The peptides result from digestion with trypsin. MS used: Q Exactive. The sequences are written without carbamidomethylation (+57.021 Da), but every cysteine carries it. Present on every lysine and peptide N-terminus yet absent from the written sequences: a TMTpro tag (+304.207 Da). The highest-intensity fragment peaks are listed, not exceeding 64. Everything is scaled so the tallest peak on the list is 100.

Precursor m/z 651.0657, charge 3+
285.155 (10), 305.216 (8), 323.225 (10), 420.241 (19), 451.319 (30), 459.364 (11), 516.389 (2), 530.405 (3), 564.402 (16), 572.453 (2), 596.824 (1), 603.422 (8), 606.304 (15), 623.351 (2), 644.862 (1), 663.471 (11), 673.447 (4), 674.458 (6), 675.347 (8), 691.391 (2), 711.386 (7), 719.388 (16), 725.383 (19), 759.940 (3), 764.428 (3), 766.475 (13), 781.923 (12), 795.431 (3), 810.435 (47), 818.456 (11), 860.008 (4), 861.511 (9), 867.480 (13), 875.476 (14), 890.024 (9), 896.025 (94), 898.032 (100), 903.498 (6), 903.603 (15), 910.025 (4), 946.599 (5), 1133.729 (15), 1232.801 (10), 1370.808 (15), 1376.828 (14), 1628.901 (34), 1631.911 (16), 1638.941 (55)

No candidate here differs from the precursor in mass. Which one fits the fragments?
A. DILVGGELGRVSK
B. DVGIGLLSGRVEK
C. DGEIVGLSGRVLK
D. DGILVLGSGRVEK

Answer: C

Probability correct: 99%
Assigned peaks: 305.216 (intact tag); 420.241 (b1); 451.319 (y1); 564.402 (y2); 606.304 (b3); 644.862 (b10^2); 663.471 (y3); 673.447 (y10^2); 691.391 (a4); 719.388 (b4); 766.475 (y12^2); 818.456 (b5); 875.476 (b6); 946.599 (y6-NH3); 1133.729 (y8); 1232.801 (y9)